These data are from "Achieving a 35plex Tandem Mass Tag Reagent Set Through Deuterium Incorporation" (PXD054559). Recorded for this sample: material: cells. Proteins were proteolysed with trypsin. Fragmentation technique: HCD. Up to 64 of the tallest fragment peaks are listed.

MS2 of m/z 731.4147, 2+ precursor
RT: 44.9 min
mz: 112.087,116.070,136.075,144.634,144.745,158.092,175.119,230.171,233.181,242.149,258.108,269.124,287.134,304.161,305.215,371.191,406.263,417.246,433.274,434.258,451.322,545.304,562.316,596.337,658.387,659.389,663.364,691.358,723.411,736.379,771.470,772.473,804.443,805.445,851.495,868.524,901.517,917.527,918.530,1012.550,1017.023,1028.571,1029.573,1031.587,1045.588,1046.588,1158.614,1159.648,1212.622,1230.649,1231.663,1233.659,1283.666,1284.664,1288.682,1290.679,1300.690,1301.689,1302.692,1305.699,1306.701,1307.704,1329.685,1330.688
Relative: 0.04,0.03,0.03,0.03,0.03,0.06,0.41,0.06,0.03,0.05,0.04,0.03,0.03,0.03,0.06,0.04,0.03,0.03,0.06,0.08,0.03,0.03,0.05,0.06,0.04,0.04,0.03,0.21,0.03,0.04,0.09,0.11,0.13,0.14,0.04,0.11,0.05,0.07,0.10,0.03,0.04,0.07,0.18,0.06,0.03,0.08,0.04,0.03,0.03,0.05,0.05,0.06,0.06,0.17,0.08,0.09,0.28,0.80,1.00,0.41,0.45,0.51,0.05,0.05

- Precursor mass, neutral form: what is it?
  Subtract 1.00728 from the m/z and multiply the result by 2: 1460.815 Da.

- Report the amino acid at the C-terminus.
  It is arginine (R).

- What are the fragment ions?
  175.119 (y1+ +R), 304.161 (y2+ +E), 417.246 (y3+ +L), 545.304 (y4+ +Q), 658.387 (y5+ +L), 771.470 (y6+ +I), 1028.571 (y8+ +QE), 434.258 (b1+ +(tmtpro)-E), 562.316 (b2+ +Q), 691.358 (b3+ +E), 804.443 (b4+ +I), 917.527 (b5+ +L), 1045.588 (b6+ +Q), 158.092 (y1-NH3+), 287.134 (y2-NH3+), 406.263 (a1+), 663.364 (a3+), 112.087 (Imm-R-NH3), 305.215 (whole tag)

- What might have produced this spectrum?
  (tmtpro)-EQEILQLER, 0.99

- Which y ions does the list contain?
  y1, y2, y3, y4, y5, y6 and y8.

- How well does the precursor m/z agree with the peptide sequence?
  The deviation from the calculated m/z of 731.4153 is -0.8 ppm.